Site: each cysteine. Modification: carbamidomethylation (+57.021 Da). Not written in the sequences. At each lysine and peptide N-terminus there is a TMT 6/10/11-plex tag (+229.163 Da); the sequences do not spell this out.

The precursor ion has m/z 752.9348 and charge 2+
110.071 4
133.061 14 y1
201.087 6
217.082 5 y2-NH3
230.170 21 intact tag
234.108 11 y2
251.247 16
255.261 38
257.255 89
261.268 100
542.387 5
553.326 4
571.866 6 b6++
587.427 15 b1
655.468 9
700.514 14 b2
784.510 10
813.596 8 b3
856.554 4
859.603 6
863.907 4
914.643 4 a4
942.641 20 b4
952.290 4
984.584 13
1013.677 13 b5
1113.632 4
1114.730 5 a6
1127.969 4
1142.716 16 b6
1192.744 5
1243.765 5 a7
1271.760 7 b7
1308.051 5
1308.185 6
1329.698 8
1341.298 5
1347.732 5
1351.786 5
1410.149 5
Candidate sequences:
1. KLLEAEETN, 0.99
Precursor error: +0.0 ppm; Cleavages seen: 8 of 8; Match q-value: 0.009

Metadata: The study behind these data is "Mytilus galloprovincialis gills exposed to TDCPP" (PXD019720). The sample derives from Mytilus galloprovincialis. Cleaved with trypsin. Acquired on LTQ Orbitrap Elite.